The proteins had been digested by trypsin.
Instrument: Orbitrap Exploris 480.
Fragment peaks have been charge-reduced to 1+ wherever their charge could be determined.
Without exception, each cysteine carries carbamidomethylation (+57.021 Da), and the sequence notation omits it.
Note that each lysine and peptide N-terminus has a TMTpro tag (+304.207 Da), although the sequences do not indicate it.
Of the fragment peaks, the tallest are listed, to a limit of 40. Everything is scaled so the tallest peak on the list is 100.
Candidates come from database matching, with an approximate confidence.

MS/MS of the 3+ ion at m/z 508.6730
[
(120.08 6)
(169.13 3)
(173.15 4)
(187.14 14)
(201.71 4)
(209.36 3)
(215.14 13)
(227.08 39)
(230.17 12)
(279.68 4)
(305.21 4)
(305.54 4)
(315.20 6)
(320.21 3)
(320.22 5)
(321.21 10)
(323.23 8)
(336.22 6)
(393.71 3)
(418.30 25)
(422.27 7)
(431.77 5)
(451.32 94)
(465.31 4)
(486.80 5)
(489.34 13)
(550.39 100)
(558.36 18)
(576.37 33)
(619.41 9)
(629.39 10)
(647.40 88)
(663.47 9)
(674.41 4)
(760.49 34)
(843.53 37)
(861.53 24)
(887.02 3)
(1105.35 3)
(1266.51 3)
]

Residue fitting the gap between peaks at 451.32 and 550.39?
Taking the difference yields 99.07, in agreement with valine (V), residue mass 99.07.

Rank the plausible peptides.
IASALTIVK
Match confidence: very strong, 99%

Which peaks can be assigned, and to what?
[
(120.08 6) [n/a]
(169.13 3) [n/a]
(173.15 4) [n/a]
(187.14 14) [LT-CO internal]
(201.71 4) [n/a]
(209.36 3) [n/a]
(215.14 13) [LT internal]
(227.08 39) [n/a]
(230.17 12) [n/a]
(279.68 4) [n/a]
(305.21 4) [whole tag]
(305.54 4) [n/a]
(315.20 6) [n/a]
(320.21 3) [n/a]
(320.22 5) [n/a]
(321.21 10) [n/a]
(323.23 8) [n/a]
(336.22 6) [n/a]
(393.71 3) [n/a]
(418.30 25) [b(1)]
(422.27 7) [n/a]
(431.77 5) [n/a]
(451.32 94) [y(1)]
(465.31 4) [n/a]
(486.80 5) [n/a]
(489.34 13) [b(2)]
(550.39 100) [y(2)]
(558.36 18) [b(3)-H2O]
(576.37 33) [b(3)]
(619.41 9) [a(4)]
(629.39 10) [b(4)-H2O]
(647.40 88) [b(4)]
(663.47 9) [y(3)]
(674.41 4) [n/a]
(760.49 34) [b(5)]
(843.53 37) [b(6)-H2O]
(861.53 24) [b(6)]
(887.02 3) [n/a]
(1105.35 3) [n/a]
(1266.51 3) [n/a]
]